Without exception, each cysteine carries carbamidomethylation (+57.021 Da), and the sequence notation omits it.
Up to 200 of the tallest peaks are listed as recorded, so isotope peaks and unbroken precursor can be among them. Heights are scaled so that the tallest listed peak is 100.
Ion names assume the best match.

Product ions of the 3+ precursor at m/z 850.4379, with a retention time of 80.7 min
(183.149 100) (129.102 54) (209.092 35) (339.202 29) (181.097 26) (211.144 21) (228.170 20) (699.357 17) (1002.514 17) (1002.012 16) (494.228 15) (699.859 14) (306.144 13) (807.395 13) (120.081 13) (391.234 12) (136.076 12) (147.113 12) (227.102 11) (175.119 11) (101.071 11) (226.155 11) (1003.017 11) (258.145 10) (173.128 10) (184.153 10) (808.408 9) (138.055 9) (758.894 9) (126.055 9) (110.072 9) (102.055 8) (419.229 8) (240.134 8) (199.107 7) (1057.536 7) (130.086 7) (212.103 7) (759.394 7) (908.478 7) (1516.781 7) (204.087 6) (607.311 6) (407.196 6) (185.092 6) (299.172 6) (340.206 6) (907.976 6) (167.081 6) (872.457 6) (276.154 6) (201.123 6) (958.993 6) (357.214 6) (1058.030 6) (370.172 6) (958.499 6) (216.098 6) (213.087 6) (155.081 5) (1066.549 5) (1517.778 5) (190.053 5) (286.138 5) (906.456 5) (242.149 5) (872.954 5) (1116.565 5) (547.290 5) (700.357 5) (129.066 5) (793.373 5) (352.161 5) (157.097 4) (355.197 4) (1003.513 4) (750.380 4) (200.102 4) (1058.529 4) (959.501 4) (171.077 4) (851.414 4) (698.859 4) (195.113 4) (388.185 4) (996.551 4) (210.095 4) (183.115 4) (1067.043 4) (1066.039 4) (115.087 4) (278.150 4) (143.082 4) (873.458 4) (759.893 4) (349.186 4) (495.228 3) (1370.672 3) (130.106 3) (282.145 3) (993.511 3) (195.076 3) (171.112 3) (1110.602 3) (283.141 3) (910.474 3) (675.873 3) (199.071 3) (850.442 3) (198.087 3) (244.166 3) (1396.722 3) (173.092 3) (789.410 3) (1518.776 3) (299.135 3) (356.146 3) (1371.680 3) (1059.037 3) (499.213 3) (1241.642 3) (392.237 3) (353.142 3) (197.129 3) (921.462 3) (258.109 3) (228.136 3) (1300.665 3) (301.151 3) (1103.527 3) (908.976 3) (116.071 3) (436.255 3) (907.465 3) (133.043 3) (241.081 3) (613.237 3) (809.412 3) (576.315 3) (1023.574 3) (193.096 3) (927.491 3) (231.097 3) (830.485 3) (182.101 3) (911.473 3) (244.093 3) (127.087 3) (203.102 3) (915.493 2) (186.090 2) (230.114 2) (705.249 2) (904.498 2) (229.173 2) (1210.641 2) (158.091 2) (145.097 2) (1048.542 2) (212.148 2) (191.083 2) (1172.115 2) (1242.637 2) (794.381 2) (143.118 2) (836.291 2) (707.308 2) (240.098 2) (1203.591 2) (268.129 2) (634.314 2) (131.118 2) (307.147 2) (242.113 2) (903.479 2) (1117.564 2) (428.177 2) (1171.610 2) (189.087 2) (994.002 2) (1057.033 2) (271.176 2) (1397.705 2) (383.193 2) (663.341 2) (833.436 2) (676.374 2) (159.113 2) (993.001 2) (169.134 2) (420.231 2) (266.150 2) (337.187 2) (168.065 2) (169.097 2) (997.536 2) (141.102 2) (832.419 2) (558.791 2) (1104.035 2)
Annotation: y1+ = 147.113 | y2+ = 276.154 | y3+ = 407.196 | y4+ = 494.228 | y5+ = 607.311 | y7+ = 793.373 | y8+ = 921.462 | y13+ = 1516.781 | y13++ = 758.894 | y16++ = 872.457 | y17++ = 907.976 | y18++ = 958.499 | y19++ = 1002.012 | y20++ = 1066.039 | b2+ = 209.092 | b3+ = 306.144 | b4+ = 419.229 | b5+ = 547.290 | b6+ = 634.314 | y1-H2O+ = 129.102 | y1-NH3+ = 130.086 | y2-H2O+ = 258.145 | y7-H2O++ = 388.185 | y13-NH3++ = 750.380 | y19-H2O++ = 993.001 | y19-NH3++ = 993.511 | y20-H2O++ = 1057.033 | y20-NH3++ = 1057.536 | y23-H2O++ = 1210.641 | b2-H2O+ = 191.083 | a2+ = 181.097 | a3+ = 278.150 | a4+ = 391.234 | p+++ = 850.442 | int AGA = 200.102 | int TAG-H2O = 212.103 | int GAV = 228.136 | int TAG = 230.114 | int AGAV = 299.172 | int TAGA = 301.151 | int PIQ = 339.202 | int PPIQ = 436.255 | immonium Q = 101.071 | immonium E = 102.055 | y1-H2O+ 13C = 130.106 | a2+ 13C = 182.101 | b2+ 13C = 210.095 | b3+ 13C = 307.147 | int PIQ 13C = 340.206 | a4+ 13C = 392.237 | b4+ 13C = 420.231 | y4+ 13C = 495.228 | y13++ 13C = 759.394 | y13++ 13C2 = 759.893 | y7+ 13C = 794.381 | y16++ 13C = 872.954 | y16++ 13C2 = 873.458 | y17++ 13C = 908.478 | y17++ 13C2 = 908.976 | y18++ 13C = 958.993 | y18++ 13C2 = 959.501 | y19++ 13C = 1002.514 | y19++ 13C2 = 1003.017 | y19++ 13C3 = 1003.513 | y20-NH3++ 13C = 1058.030 | y20-NH3++ 13C2 = 1058.529 | y20-NH3++ 13C3 = 1059.037 | y20++ 13C = 1066.549 | y20++ 13C2 = 1067.043 | y13+ 13C = 1517.778 | y13+ 13C2 = 1518.776
Rank 1: [Gln->pyro-Glu]-QPPIQSTAGAVPVRNEKGEISMEK
P(correct): 99%
Modifications: cyclisation to pyroglutamate on the N-terminus
Calculated mass: 2548.2955 Da
Mass error: -1.4 ppm
Matched intensity: 44%
Bond coverage: 15 of 23
From protein: Microfibrillar-associated protein 1 (MFAP1, P55081)
Measured neutral mass: 2548.292 Da
Residues the ladder does not order: Q1-P2, G9-V11, P12-E16, G18-E19

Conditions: The sample comes from Homo sapiens. Digestion of the proteins employed trypsin. Precursors were fragmented using HCD.